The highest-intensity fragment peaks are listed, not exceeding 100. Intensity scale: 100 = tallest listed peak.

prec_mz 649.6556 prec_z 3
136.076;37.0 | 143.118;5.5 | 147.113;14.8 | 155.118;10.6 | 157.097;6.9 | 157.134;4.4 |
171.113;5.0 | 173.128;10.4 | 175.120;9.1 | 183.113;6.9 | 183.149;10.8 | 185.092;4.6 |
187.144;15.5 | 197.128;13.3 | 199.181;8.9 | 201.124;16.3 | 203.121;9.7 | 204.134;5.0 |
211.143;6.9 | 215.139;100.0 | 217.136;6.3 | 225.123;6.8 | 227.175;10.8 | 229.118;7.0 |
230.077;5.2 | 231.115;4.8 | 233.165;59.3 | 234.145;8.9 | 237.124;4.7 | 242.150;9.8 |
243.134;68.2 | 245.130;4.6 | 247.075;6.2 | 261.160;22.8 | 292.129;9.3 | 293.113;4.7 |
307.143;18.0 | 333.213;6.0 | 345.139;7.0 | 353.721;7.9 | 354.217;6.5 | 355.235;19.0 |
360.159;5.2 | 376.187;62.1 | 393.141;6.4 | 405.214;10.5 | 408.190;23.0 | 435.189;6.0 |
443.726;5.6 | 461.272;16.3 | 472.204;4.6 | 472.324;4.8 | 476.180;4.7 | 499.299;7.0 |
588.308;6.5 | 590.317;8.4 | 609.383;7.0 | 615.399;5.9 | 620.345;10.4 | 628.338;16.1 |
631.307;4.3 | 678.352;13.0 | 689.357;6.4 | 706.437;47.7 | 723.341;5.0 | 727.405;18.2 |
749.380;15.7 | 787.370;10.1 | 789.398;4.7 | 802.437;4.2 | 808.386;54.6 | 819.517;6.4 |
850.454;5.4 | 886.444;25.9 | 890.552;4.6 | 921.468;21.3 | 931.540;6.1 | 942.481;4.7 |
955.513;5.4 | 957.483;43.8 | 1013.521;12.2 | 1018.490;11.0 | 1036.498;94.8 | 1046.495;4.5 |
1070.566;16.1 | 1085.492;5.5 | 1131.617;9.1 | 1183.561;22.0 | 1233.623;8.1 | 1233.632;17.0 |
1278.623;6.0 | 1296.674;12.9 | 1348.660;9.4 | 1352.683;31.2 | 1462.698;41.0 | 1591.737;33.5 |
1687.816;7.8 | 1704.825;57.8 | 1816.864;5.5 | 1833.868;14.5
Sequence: LELENDYLAHELVTC(cam)K (99%)
PTMs: carbamidomethylation on C15
Organism: Nematostella vectensis
Observed mass: 1945.945 Da
Order not fixed by the main ion series: L12-V13
Ion assignments: imm Y 136.076; y1 147.113; a2 215.139; b2-H2O 225.123; b2 243.134; y4-H2O++ 245.130; y2 307.143; internal NDY 393.141; y3 408.190; y7++ 443.726; internal LEND 472.204; y5 620.345; y12-NH3++ 723.341; y6 749.380; y13-H2O++ 787.370; y7 886.444; y8 957.483; y9 1070.566; y10 1233.632; y11 1348.660; y12 1462.698; y13 1591.737; y14 1704.825; y15 1833.868

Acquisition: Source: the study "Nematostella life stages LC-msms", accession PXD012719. Taxon: Nematostella vectensis. Proteolytic enzyme: trypsin. Spectra were acquired on Q Exactive. These are deconvoluted peaks, so an ion of higher charge, the precursor included, can appear at its 1+ m/z.